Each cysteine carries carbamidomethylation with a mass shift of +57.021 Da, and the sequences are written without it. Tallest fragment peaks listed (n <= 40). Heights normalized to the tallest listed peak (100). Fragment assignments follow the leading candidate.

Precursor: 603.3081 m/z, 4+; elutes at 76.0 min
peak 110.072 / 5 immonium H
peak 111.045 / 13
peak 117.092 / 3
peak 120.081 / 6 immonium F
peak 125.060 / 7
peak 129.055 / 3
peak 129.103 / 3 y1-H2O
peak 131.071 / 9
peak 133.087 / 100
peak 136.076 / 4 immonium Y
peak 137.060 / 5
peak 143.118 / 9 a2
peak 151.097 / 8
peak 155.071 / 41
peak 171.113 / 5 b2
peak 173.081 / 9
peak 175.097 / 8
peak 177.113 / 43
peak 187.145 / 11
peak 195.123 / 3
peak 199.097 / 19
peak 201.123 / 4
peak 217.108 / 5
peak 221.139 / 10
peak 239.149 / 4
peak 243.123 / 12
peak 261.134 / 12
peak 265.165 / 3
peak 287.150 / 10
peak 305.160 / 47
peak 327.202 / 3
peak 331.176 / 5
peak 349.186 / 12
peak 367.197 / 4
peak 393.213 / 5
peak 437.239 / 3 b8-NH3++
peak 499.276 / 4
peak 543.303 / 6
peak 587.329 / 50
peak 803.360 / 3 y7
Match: VADLLQHINLM(ox)K(gg)TSDSYGFK 0.30; VADLLQHINLM(ox)KTSDSYGFK(gg) 0.30; something else 0.40
Positional isomers that this scan does not fully resolve.

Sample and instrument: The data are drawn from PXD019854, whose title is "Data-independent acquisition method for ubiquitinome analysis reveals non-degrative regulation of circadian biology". The origin of the sample is Homo sapiens. Experimental condition: strain: U2OS; material: cells; treatment: MG132 (proteasome inhibitor); dose: 10 µM; time: 4 h; medium: DMEM with 10% fetal bovine serum; extract: diGly (K-ε-GG) antibody enrichment; fraction: pool P2. The digestion used trypsin. Precursors were fragmented using HCD; instrument: Q Exactive.